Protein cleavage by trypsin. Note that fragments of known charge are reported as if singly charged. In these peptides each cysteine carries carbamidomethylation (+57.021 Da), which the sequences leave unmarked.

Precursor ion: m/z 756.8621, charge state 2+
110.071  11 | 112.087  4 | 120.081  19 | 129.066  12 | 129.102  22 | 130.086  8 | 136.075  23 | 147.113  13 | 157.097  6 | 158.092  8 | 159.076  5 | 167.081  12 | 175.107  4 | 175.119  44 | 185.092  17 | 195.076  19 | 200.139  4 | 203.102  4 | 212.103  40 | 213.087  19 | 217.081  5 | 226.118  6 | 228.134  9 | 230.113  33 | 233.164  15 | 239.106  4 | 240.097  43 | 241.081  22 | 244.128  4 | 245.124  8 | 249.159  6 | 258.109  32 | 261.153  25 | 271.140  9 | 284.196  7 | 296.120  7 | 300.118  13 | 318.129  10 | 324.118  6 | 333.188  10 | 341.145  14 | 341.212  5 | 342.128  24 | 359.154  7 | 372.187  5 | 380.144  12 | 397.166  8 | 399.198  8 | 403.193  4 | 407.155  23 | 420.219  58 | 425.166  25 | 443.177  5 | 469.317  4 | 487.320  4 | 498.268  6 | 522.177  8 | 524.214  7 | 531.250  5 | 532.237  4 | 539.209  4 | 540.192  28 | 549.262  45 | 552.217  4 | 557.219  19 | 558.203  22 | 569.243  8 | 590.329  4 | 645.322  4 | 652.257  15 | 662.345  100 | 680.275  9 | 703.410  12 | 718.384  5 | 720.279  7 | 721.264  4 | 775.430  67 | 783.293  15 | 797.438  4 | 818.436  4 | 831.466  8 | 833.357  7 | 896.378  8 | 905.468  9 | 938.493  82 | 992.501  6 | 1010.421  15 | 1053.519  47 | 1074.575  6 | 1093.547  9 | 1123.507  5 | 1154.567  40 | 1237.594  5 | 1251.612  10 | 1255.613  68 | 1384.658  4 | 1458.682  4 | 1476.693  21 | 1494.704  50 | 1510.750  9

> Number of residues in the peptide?
It has 13 residues.

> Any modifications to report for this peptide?
No reportable modification.

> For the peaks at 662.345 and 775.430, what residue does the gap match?
Delta = 113.085; match: leucine or isoleucine (L/I) (residue mass 113.084).

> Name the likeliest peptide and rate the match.
QETTDYILESASR
Assignment confidence: 0.99

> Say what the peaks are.
y1 at 175.119, y3 at 333.188, y4 at 420.219, y5 at 549.262, y6 at 662.345, y7 at 775.430, y8 at 938.493, y9 at 1053.519, y10 at 1154.567, y11 at 1255.613, y12 at 1384.658, b2 at 258.109, b3 at 359.154, y1-NH3 at 158.092, y2-NH3 at 245.124, y4-NH3 at 403.193, y5-H2O at 531.250, y5-NH3 at 532.237, y6-NH3 at 645.322, y11-H2O at 1237.594, b2-H2O at 240.097, b2-NH3 at 241.081, b3-H2O at 341.145, b3-NH3 at 342.128, b4-NH3 at 443.177, b5-H2O at 557.219, b5-NH3 at 558.203, b6-H2O at 720.279, b6-NH3 at 721.264, a2 at 230.113, internal-SA at 159.076, internal-TT-CO at 175.107, internal-TT-H2O at 185.092, internal-TT at 203.102, internal-TD at 217.081, internal-TTD-H2O at 300.118, internal-TTD at 318.129, internal-TDY at 380.144, immonium R-NH3 at 112.087, immonium Y at 136.075

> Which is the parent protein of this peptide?
Casein kinase II subunit beta (SFRICE_004377, A0A2H1WPM1, Spodoptera frugiperda), residues 207 to 219 (not unique: other genes encoding it, 1).

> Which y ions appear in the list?
y1, y3, y4, y5, y6, y7, y8, y9, y10, y11 and y12.

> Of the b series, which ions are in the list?
b2 and b3.